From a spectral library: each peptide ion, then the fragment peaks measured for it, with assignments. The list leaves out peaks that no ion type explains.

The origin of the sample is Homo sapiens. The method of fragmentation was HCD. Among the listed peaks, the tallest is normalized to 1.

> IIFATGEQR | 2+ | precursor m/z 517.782
120.080 [0.27] immonium F
158.092 [0.01] y1-NH3+
175.118 [0.09] y1+
191.117 [0.10] int FA-CO
199.179 [1.00] a2+
219.111 [0.06] int FA
227.174 [0.34] b2+
233.164 [0.05] int IF-CO
261.158 [0.03] int IF
286.149 [0.04] y2-NH3+
303.176 [0.24] y2+
332.195 [0.01] int IFA
374.240 [0.03] b3+
432.216 [0.01] y3+
489.240 [0.11] y4+
573.265 [0.01] y5-NH3+
590.286 [0.18] y5+
643.312 [0.03] y6-H2O+
661.321 [0.21] y6+
790.381 [0.05] y7-H2O+
808.390 [0.66] y7+
921.479 [0.01] y8+
Match confidence: firm

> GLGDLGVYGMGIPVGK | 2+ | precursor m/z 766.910
129.102 [0.18] y1-H2O+
136.076 [0.06] immonium Y
143.118 [0.32] a2+
147.113 [0.07] y1+
169.134 [0.14] int PV-CO
171.113 [0.19] b2+
186.124 [0.07] y2-H2O+
197.128 [0.10] int PV
204.134 [0.41] y2+
228.134 [0.10] b3+
254.150 [0.07] int PVG
286.141 [0.11] int LGD
303.203 [0.08] y3+
325.152 [0.05] b4-H2O+
343.162 [0.18] b4+
382.244 [0.08] y4-H2O+
400.255 [1.00] y4+
570.360 [0.03] y6+
612.332 [0.04] b7+
758.418 [0.09] y8+
921.470 [0.08] y9+
Match confidence: firm

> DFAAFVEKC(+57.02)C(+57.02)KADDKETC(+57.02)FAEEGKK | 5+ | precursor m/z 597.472
120.081 [0.39] immonium F
129.102 [0.39] y1-H2O+
130.086 [0.05] y1-NH3+
147.113 [0.13] y1+
186.124 [0.06] int GK
191.118 [0.15] int FA-CO
219.113 [0.12] int FA
219.149 [0.11] int FV-CO
235.108 [1.00] a2+
247.144 [0.05] int FV
263.103 [0.21] b2+
275.208 [0.05] y2+
290.150 [0.07] int FAA
332.229 [0.10] y3+
334.140 [0.07] b3+
590.312 [0.13] y5+
661.350 [0.16] y6+
663.828 [0.05] y11++
778.356 [0.07] y19+++
805.377 [0.06] y14-H2O++
808.431 [0.07] y7+
811.367 [0.09] y20+++
814.372 [0.09] y14++
860.405 [0.08] y21+++
860.740 [0.16] y21+++ iso1
968.466 [0.07] y8+
Match confidence: firm

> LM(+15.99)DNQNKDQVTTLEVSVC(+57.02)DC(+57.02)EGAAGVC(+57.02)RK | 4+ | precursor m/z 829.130
129.102 [0.21] y1-H2O+
187.143 [0.29] int TL-CO
197.128 [0.18] b2-CH4SO+
215.139 [0.25] int TL
243.133 [0.29] int LE
244.095 [0.22] int DQ
261.126 [0.28] b2+
344.182 [0.16] int TLE
445.230 [0.13] y3-H2O+
463.244 [0.26] y3+
552.241 [0.27] b9++
554.255 [0.21] y10++
618.253 [0.14] b5+
619.336 [0.31] y5+
690.369 [0.24] y6+
691.782 [0.43] y12++
693.818 [0.21] b12-H2O++
732.300 [0.15] b6+
741.318 [0.32] y13++
784.833 [1.00] y14++
818.428 [0.42] y8+
834.367 [0.85] y15++
889.881 [0.19] y16-H2O++
898.888 [0.72] y16++
947.471 [0.15] y9+
955.430 [0.47] y17++
1005.955 [0.31] y18++
1056.481 [0.51] y19++
1103.474 [0.20] b9+
1107.503 [0.35] y10+
1202.549 [0.15] b10+
1222.538 [0.23] y11+
1382.561 [0.36] y12+
1568.645 [0.20] y14+
Match confidence: firm